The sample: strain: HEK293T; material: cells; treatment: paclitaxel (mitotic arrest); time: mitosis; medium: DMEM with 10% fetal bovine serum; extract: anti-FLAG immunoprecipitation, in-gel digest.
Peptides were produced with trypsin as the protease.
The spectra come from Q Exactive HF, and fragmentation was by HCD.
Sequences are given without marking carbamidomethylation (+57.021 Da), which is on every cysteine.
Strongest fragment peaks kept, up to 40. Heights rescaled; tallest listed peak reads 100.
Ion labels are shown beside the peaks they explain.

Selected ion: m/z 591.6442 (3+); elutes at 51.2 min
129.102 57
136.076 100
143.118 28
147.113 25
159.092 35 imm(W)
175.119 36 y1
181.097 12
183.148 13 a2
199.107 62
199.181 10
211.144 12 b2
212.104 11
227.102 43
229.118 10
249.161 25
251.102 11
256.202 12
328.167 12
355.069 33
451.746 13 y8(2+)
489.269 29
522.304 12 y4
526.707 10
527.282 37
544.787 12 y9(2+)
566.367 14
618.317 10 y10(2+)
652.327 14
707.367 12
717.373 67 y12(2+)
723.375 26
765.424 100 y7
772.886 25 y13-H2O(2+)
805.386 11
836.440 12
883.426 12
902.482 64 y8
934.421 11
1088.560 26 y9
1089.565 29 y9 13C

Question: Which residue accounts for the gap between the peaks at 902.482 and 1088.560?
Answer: The gap amounts to 186.078; the matching residue is tryptophan (W) at residue mass 186.079.

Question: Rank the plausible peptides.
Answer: LPEPTFWHGSVSIFR
Match confidence: very strong
Could also be: -

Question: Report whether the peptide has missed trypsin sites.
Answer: None present.

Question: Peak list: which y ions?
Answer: y1, y4, y7, y8, y9, y10 and y12.

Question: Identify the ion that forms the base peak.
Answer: m/z 765.424 is assigned as y7, that is, the last 7 residues (GSVSIFR), charge 1+.

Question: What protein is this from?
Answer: Kelch-like protein 21 (KLHL21, Q9UJP4), residues 546 to 560.